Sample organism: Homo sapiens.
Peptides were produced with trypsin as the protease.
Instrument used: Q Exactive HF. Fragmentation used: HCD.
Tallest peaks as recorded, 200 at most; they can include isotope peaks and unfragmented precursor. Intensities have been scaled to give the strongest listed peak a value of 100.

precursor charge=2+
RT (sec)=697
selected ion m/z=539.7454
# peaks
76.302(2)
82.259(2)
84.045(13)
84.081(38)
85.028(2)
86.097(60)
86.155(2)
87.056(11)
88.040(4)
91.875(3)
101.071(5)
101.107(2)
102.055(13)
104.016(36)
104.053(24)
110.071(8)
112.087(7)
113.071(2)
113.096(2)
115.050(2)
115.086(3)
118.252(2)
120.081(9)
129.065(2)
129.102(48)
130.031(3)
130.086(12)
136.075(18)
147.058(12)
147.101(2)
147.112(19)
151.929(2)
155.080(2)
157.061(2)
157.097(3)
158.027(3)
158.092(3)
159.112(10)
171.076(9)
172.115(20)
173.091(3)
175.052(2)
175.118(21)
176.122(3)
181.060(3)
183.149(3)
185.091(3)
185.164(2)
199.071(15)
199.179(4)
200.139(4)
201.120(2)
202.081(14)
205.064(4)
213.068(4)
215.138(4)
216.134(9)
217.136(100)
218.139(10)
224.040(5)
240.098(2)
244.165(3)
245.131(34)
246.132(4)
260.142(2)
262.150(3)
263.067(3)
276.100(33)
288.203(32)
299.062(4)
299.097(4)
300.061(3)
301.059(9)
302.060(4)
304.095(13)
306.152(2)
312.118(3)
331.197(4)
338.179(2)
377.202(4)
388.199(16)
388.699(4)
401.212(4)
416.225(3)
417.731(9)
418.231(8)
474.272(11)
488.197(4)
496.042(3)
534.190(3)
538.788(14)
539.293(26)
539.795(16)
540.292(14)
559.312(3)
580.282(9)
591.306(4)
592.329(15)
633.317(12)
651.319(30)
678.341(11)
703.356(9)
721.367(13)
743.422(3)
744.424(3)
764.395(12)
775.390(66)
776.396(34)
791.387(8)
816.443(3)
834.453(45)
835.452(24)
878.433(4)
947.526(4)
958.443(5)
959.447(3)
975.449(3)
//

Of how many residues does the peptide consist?
Peptide length = 9 residues.

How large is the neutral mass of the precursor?
1077.476 Da, obtained as 2 × (m/z − 1.00728).

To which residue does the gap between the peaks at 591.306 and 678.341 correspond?
Gap 87.035: serine (S), residue mass 87.032.

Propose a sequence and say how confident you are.
C[Propionamide]EPSSTDLR (prob. 99%)

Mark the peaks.
y7 (775.39); Imm-L/I (86.10); y7 iso1 (776.40); a2 (276.10); y2 (288.20); y1 (175.12); y7 2+ (388.20); Imm-E (102.06); b2 (304.10); Imm-E-H2O (84.05); a1 (147.06); y6 (678.34); Imm-R-NH3 (112.09); Imm-D (88.04); y5 (591.31); internal PSSTD (488.20); y7 2+ iso1 (388.70); y1-NH3 (158.09); y1 iso1 (176.12)
Likely also present: MILESKTEK (2+, m/z 539.79): y1 (147.11); b2 (245.13); y3 (377.20); y5 (592.33); y6 (721.37); y7 (834.45)